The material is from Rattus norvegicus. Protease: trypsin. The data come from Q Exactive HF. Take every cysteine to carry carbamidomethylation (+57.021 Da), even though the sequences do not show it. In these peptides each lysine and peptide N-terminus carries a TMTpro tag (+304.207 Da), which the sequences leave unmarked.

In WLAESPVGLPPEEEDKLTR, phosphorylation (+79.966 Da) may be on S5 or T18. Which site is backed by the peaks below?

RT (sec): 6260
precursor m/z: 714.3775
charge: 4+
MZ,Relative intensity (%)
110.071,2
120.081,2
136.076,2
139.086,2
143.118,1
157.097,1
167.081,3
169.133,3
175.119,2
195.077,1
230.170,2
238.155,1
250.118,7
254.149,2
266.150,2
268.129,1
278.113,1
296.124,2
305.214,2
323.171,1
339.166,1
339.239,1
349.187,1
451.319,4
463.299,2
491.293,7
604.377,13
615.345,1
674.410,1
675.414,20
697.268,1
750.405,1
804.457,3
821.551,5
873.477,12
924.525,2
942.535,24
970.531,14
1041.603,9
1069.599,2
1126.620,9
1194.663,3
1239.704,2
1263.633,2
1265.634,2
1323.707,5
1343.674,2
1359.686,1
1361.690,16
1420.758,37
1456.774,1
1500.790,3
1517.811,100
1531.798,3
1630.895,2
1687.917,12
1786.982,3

S5 is the modified position, so the peptide reads WLAES[+79.9663]PVGLPPEEEDKLTR. Ion(s) y9 at 1420.758, y10 at 1517.811 and y12 at 1687.917: match for S5, no match for T18.

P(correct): 99%
Peak assignments: internal VG at 157.10; y1 at 175.12; internal PVG at 254.15; whole tag at 305.21; a1 at 463.30; b1 at 491.29; b2 at 604.38; b3 at 675.41; internal PPEEED at 697.27; y10-H2O^2 at 750.41; b4 at 804.46; y4 at 821.55; b5-H3PO4 at 873.48; b6-H3PO4 at 970.53; b7-H3PO4 at 1069.60; b8-H3PO4 at 1126.62; y7 at 1194.66; b9-H3PO4 at 1239.70; y8 at 1323.71; y9 at 1420.76; y10-NH3 at 1500.79; y10 at 1517.81; b11 at 1531.80; y11 at 1630.90; y12 at 1687.92; y13 at 1786.98